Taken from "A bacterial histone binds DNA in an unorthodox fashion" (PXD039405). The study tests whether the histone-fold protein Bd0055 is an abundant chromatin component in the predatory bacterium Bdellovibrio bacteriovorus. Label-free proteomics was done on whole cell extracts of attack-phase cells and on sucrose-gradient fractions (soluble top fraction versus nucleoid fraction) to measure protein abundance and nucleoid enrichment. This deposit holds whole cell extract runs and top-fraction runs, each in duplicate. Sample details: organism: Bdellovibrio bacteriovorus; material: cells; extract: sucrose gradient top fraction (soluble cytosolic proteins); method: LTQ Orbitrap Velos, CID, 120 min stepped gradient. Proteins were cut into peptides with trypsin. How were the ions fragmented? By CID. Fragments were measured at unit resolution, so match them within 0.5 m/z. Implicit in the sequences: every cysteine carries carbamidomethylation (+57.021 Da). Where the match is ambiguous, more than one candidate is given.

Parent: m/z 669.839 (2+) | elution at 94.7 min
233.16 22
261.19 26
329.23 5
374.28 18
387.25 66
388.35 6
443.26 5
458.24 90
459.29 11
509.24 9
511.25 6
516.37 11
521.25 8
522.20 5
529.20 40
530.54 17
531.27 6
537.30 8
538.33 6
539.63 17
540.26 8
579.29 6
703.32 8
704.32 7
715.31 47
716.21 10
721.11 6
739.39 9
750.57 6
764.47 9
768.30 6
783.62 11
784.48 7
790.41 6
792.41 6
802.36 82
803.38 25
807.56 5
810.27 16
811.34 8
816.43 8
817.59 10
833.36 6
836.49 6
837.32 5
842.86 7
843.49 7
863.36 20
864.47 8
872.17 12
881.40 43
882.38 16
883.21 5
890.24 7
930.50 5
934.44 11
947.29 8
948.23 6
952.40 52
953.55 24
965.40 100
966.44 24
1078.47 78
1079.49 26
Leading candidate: FIIYSDAAAPDR (very strong)
PTMs: none
Monoisotopic mass: 1337.6616 Da
Share of listed intensity explained: 78%
Cleavages seen: 8 of 11
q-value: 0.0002
Species: Bdellovibrio bacteriovorus
Neutral mass: 1337.663 Da
Order not shown by the fragments: F1-I2, P10-R12
Peak annotations:
y3	387.25
y4	458.24
y5	529.20
y7	715.31
y8	802.36
y9	965.40
y10	1078.47
b2	261.19
b3	374.28
b4	537.30
b6	739.39
b7	810.27
b8	881.40
b9	952.40
y5-H2O	511.25
b7-H2O	792.41
b8-H2O	863.36
b9-H2O	934.44
a2	233.16
a4	509.24
y3 M+1	388.35
y4 M+1	459.29
y7 M+1	716.21
y8 M+1	803.38
b7 M+1	811.34
b8-H2O M+1	864.47
b8 M+1	882.38
b9 M+1	953.55
y9 M+1	966.44
y10 M+1	1079.49